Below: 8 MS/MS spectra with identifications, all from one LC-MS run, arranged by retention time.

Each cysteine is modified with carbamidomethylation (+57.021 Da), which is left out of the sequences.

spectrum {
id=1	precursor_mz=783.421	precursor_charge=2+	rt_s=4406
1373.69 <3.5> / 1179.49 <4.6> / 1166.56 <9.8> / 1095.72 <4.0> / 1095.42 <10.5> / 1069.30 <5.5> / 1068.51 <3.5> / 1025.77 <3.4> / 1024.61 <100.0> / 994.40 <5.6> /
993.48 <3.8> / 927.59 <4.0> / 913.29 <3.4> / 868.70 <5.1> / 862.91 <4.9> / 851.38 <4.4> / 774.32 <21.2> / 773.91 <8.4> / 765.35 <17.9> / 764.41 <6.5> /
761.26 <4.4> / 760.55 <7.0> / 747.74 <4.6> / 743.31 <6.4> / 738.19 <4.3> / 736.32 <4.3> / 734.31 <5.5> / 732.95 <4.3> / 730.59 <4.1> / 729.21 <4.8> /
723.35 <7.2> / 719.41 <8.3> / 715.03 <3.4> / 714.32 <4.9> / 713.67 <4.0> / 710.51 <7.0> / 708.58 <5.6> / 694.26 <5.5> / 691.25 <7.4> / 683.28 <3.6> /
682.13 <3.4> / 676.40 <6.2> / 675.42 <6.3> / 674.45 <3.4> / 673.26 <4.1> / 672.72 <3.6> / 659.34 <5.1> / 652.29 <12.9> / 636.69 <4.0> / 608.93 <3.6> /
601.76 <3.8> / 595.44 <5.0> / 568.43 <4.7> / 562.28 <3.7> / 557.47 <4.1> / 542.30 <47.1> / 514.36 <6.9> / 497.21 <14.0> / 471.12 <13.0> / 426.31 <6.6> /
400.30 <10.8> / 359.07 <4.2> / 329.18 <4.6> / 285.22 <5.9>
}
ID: WAAAAAPAASPVVEVR (99%)
Theoretical neutral mass: 1564.8362 Da
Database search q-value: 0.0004
Assignments:
329.18	b3
400.30	b4
471.12	b5
514.36	a6
542.30	b6
710.51	b8
774.32	p-H2O++
927.59	y9
1024.61	y10
1025.77	y10 isotope
1095.42	y11
1166.56	y12
1373.69	b15-H2O

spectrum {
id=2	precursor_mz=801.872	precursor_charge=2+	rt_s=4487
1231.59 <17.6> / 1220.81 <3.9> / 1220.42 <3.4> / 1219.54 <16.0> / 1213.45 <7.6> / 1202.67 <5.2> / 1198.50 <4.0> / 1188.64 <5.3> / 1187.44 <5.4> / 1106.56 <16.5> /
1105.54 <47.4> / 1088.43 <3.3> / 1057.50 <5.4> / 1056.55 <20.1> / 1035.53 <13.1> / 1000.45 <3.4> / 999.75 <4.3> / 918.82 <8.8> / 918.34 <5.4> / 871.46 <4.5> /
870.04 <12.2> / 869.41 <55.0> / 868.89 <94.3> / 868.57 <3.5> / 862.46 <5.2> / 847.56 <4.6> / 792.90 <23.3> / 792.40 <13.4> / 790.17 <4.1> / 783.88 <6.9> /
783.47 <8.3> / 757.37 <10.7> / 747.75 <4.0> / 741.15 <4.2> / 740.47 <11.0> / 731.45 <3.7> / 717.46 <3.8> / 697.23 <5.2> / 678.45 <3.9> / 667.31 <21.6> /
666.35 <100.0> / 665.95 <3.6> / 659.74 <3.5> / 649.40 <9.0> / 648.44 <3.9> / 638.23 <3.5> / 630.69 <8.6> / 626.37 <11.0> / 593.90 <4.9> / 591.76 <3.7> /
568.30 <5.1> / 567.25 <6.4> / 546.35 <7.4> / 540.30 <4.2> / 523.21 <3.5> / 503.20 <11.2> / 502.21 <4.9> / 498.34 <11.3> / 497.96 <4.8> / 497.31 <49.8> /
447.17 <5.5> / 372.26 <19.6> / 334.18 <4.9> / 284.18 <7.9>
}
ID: FADAYSTGSSLMPQK (90%)
Theoretical neutral mass: 1601.7396 Da
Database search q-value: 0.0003
Assignments:
334.18	b3
372.26	y3
503.20	y4
540.30	a5
626.37	y12-H2O++
792.90	p-H2O++
847.56	y8
1035.53	y10
1198.50	y11
1213.45	b12-H2O
1231.59	b12

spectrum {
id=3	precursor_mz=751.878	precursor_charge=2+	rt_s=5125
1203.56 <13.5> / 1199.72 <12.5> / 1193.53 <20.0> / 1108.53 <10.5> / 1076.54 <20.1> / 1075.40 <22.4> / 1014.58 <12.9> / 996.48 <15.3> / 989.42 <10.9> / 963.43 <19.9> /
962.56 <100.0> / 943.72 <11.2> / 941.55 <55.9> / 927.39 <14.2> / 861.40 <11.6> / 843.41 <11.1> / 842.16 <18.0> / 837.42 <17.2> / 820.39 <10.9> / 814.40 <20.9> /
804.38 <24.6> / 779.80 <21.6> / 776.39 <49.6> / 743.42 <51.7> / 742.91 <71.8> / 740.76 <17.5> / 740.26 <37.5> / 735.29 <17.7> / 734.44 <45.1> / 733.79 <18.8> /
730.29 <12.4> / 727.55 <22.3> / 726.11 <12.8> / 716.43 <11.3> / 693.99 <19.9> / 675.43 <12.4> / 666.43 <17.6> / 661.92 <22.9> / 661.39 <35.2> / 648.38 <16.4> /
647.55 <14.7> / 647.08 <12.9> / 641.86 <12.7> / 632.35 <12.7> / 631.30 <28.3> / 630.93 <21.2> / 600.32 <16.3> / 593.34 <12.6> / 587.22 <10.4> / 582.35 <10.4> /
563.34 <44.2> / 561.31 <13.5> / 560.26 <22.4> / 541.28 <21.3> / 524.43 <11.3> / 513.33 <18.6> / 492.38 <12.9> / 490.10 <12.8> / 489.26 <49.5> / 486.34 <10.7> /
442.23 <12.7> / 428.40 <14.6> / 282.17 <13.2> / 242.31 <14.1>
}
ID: VSLQIWDTAGQER (99%)
Theoretical neutral mass: 1501.7525 Da
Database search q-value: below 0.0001
Assignments:
282.17	b3-H2O
428.40	b4
489.26	y4
490.10	y4 isotope
513.33	a5
524.43	b5-NH3
541.28	b5
560.26	y5
661.39	y6
727.55	b6
742.91	p-H2O++
776.39	y7
962.56	y8
963.43	y8 isotope
996.48	b9-H2O
1014.58	b9
1075.40	y9
1199.72	b11
1203.56	y10

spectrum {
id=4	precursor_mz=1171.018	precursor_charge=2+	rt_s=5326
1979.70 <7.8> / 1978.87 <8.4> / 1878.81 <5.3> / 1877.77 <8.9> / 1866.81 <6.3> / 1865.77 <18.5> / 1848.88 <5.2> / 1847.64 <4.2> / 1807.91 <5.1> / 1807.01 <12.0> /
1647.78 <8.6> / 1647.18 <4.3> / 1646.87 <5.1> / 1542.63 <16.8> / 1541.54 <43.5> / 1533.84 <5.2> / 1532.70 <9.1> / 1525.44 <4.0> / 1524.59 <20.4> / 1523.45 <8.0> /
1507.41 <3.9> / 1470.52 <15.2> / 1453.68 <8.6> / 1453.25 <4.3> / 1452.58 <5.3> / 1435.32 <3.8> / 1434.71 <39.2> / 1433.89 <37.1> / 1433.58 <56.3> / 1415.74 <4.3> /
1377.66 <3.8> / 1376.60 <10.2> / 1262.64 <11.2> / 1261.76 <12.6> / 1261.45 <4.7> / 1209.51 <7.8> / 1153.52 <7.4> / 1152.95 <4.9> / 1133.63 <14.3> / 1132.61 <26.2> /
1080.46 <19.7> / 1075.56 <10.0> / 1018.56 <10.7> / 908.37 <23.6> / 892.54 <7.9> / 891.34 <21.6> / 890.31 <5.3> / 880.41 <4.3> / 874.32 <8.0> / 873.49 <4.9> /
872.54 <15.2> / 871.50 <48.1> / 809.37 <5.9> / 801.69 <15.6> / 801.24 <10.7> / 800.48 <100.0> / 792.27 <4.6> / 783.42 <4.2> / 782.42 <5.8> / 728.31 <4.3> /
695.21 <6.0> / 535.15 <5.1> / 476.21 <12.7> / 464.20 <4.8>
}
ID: YGQDACNVGDEGGFAPNILESK (99%)
Theoretical neutral mass: 2340.0328 Da
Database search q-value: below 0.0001
Assignments:
464.20	b4
476.21	y4
535.15	b5
695.21	b6
782.42	y7-H2O
792.27	b7-NH3
800.48	y7
809.37	b7
871.50	y8
872.54	y8 isotope
880.41	a8
890.31	b8-H2O
891.34	b8-NH3
908.37	b8
1018.56	y9
1075.56	y10
1080.46	b10
1132.61	y11
1133.63	y11 isotope
1209.51	b11
1261.76	y12
1262.64	y12 isotope
1376.60	y13
1377.66	y13 isotope
1415.74	y14-H2O
1433.58	y14
1452.58	b14-H2O
1453.68	b14-NH3
1470.52	b14
1523.45	b15-H2O
1524.59	b15-NH3
1525.44	b15-NH3 isotope
1532.70	y15
1533.84	y15 isotope
1541.54	b15
1542.63	b15 isotope
1646.87	y16
1807.01	y17
1807.91	y17 isotope
1847.64	b18-H2O
1848.88	b18-NH3
1865.77	b18
1866.81	b18 isotope
1877.77	y18
1878.81	y18 isotope
1978.87	b19
1979.70	b19 isotope

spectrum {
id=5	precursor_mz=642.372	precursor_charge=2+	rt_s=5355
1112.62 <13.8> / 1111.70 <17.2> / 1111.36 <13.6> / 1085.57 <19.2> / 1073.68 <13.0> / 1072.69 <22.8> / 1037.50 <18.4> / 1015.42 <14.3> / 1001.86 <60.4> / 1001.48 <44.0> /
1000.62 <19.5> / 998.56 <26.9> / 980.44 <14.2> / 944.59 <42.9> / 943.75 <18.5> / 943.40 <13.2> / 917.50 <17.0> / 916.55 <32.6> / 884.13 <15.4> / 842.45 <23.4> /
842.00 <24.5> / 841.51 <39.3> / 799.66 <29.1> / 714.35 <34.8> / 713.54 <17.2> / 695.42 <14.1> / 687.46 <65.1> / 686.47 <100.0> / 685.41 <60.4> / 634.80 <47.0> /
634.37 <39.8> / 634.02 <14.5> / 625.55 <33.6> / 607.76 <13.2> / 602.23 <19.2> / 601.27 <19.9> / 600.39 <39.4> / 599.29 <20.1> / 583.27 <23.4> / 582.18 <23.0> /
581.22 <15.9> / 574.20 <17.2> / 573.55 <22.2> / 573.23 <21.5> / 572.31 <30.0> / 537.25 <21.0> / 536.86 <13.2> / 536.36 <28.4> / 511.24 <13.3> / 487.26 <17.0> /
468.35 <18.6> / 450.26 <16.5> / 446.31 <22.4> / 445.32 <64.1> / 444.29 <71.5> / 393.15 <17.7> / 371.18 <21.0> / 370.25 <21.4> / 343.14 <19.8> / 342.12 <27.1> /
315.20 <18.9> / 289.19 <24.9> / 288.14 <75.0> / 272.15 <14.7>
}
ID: GGVAGGSILQGVLR (90%)
Theoretical neutral mass: 1282.7357 Da
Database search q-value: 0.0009
Assignments:
288.14	y2
342.12	b5
370.25	y3-NH3
444.29	y4
572.31	y5
581.22	b8-H2O
599.29	b8
685.41	y6

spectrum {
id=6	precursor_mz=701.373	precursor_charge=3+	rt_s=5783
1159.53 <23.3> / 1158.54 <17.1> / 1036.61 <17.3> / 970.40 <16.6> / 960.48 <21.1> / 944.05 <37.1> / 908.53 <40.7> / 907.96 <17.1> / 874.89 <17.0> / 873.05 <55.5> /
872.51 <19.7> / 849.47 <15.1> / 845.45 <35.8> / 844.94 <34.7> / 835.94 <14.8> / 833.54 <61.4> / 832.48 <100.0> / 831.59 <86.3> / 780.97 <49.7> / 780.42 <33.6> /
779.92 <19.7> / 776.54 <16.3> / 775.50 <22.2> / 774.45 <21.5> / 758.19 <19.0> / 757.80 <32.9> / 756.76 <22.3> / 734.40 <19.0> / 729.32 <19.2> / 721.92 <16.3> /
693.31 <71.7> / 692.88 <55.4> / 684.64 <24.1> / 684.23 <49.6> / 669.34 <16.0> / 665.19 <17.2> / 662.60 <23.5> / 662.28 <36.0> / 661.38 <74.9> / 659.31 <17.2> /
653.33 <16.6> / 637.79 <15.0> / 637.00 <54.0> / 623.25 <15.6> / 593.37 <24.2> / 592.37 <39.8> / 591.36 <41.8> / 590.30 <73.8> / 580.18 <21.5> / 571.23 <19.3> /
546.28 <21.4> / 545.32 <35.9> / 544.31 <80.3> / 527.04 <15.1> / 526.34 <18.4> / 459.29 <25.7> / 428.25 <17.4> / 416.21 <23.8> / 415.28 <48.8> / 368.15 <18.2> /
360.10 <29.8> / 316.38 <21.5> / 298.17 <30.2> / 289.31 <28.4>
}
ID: TTLVEPTSGNTGIGLAMVAAAK (99%)
Theoretical neutral mass: 2101.1089 Da
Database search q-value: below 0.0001
Assignments:
289.31	y3
298.17	b3-H2O
360.10	y4
415.28	b4
459.29	y5
526.34	b5-H2O
544.31	b5
545.32	b5 isotope
590.30	y6
661.38	y7
662.28	y7 isotope
665.19	b14++
756.76	b16++
774.45	y8
780.42	y17++
831.59	y9
907.96	b19++
1158.54	b12

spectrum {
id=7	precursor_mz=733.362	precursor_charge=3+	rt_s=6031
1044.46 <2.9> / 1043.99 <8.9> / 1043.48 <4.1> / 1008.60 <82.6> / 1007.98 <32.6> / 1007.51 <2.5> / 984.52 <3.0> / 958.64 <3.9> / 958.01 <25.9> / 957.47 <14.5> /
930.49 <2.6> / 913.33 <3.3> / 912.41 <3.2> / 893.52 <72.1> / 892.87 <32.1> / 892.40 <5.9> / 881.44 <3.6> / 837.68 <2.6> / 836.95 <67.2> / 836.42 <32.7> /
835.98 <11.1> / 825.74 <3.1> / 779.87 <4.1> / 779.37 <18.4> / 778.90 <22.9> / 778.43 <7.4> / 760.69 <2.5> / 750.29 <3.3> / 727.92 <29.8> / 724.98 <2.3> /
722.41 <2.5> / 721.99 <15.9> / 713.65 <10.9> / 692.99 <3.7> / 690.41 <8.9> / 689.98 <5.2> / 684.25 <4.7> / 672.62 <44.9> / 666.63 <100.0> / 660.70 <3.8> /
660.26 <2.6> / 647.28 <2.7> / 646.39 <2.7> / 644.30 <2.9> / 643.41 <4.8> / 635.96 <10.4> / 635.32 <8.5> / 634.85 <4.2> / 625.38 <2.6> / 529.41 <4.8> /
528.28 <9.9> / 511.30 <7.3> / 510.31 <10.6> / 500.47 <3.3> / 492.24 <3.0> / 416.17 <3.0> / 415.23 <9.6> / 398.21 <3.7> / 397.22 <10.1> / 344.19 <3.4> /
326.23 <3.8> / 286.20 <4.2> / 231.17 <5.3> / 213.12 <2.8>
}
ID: LATEIDGDDLGDEFKGYVLK (90%)
Theoretical neutral mass: 2197.0790 Da
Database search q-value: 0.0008
Assignments:
286.20	b3
397.22	b4-H2O
398.21	b4-H2O isotope
415.23	b4
416.17	b4 isotope
510.31	b5-H2O
528.28	b5
625.38	b6-H2O
635.32	y11++
643.41	b6
672.62	b13++
690.41	y6-NH3
778.43	y14++
835.98	y15++
892.87	y16++
912.41	b9-H2O
930.49	b9
1007.98	y18++
1043.48	b10

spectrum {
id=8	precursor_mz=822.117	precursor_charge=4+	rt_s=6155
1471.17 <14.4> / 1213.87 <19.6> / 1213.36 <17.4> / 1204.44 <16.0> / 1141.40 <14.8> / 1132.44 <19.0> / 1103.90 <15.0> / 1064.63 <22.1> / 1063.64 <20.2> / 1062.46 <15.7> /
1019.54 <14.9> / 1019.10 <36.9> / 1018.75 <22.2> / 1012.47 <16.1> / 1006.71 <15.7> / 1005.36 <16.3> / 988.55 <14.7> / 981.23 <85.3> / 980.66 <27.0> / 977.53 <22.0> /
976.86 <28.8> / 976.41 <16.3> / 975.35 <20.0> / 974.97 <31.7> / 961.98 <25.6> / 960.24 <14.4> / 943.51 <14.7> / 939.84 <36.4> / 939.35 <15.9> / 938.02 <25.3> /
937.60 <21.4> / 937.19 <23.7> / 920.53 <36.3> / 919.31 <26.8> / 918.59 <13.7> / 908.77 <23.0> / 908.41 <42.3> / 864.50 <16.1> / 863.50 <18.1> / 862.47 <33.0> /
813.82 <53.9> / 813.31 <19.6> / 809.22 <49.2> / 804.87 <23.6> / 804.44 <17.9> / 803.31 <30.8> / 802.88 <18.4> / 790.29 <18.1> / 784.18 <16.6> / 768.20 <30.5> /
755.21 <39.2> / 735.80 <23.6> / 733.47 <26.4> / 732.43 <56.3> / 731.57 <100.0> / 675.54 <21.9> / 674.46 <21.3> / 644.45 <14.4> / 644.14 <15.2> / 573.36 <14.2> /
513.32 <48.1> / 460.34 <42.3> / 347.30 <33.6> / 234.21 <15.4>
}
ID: EAEGCDCLQGFNMTHSLGGGTGSGMGTLLISK (90%)
Theoretical neutral mass: 3284.4570 Da
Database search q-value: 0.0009
Assignments:
234.21	y2
347.30	y3
460.34	y4
573.36	y5
644.14	b6-H2O
674.46	y6
731.57	y7
732.43	y7 isotope
768.20	y17++
862.47	y8
863.50	y8 isotope
919.31	b16++ or y9
988.55	y10-H2O
1006.71	y10
1063.64	y11

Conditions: Sample species: Prymnesium parvum. Lyophilized cells lysed in urea/SDS buffer, sonicated, reduced (DTT), alkylated (IAA), trypsin digested; nanoLC C18 (150 mm) 183-min gradient, Orbitrap Fusion positive mode, data-dependent HCD with ion-trap MS2. Proteins were digested with trypsin. The instrument was Orbitrap Fusion, and the fragmentation method was CID. Fragment m/z values are accurate only to about 0.5.